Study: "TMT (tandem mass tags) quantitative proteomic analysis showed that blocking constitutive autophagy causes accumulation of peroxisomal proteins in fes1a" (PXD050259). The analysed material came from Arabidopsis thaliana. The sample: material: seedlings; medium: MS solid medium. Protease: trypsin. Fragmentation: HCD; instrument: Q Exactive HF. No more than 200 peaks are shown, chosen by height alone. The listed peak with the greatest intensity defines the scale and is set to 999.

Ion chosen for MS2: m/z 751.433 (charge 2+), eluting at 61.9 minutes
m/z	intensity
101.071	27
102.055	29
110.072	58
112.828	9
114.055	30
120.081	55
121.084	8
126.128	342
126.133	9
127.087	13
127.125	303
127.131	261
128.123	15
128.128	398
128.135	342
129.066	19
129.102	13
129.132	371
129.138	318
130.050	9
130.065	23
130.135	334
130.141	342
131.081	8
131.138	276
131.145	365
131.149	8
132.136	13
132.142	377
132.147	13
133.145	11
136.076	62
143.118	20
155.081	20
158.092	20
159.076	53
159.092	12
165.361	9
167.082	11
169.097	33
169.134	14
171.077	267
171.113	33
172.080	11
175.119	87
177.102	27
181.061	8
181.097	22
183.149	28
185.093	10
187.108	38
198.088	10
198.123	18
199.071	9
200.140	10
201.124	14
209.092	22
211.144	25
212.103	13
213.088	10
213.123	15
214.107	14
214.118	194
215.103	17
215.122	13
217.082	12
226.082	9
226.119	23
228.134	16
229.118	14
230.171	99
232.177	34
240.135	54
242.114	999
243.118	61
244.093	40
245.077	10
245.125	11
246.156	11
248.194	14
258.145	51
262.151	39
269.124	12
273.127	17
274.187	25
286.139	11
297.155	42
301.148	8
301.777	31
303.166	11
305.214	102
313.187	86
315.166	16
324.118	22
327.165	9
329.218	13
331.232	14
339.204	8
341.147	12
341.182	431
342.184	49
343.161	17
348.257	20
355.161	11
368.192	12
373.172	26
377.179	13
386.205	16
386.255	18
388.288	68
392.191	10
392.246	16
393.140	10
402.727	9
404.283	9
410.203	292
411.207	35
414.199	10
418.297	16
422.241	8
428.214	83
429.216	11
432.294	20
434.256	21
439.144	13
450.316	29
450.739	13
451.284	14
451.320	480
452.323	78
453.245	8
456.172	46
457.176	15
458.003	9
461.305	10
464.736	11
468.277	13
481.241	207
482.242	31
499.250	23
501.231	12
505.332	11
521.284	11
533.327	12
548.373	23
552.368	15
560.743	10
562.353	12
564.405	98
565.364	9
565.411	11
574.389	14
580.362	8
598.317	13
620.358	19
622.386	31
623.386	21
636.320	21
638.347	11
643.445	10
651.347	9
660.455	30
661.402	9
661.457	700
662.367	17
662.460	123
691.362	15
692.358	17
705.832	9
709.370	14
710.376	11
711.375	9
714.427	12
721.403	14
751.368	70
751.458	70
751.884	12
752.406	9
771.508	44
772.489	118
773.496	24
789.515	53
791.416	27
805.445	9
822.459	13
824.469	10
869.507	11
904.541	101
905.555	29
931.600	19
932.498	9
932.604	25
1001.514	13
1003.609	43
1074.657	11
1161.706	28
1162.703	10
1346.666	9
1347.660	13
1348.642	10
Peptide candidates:
* (+42.01)-AGAVSAVDQPLK(+304.21) | 99%
PTMs: acetylation on the N-terminus and a TMTpro tag on K12
Theoretical neutral mass: 1500.8472 Da
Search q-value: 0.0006
Measured neutral mass: 1500.851 Da
Fragment annotation:
* 101.071 = immonium Q
* 114.055 = b1
* 126.128 = tag reporter
* 126.133 = tag reporter
* 127.125 = tag reporter
* 127.131 = tag reporter
* 128.123 = tag reporter
* 128.128 = tag reporter
* 128.135 = tag reporter
* 129.066 = internal GA
* 129.132 = tag reporter
* 129.138 = tag reporter
* 130.135 = tag reporter
* 130.141 = tag reporter
* 131.081 = internal SA-CO
* 131.138 = tag reporter
* 131.145 = tag reporter
* 131.149 = tag reporter
* 132.136 = tag reporter
* 132.142 = tag reporter
* 132.147 = tag reporter
* 133.145 = tag reporter
* 143.118 = internal AV-CO
* 159.076 = internal SA
* 169.097 = internal VS-H2O
* 171.077 = b2
* 171.113 = internal AV
* 172.080 = b2 iso1
* 183.149 = internal PL-CO
* 187.108 = internal VS
* 198.123 = internal QP-CO
* 211.144 = internal PL
* 214.118 = a3
* 215.103 = internal VD
* 215.122 = a3 iso1
* 226.119 = internal QP
* 228.134 = internal GAV
* 240.135 = internal AVS-H2O
* 242.114 = b3
* 243.118 = b3 iso1
* 244.093 = internal DQ
* 258.145 = internal AVS
* 286.139 = internal AVD
* 305.214 = intact tag
* 313.187 = a4
* 315.166 = internal GAVS
* 339.204 = internal QPL
* 341.147 = internal DQP
* 341.182 = b4
* 342.184 = b4 iso1
* 343.161 = internal VDQ
* 373.172 = internal SAVD
* 410.203 = b5-H2O
* 411.207 = b5-H2O iso1
* 414.199 = internal AVDQ
* 428.214 = b5
* 429.216 = b5 iso1
* 451.320 = y1
* 452.323 = y1 iso1
* 481.241 = b6-H2O
* 482.242 = b6-H2O iso1
* 499.250 = b6
* 564.405 = y2
* 565.411 = y2 iso1
* 598.317 = b7
* 643.445 = y3-H2O
* 661.457 = y3
* 662.460 = y3 iso1
* 771.508 = y4-H2O
* 772.489 = y4-NH3
* 773.496 = y4-NH3 iso1
* 789.515 = y4
* 904.541 = y5
* 1003.609 = y6
* 1074.657 = y7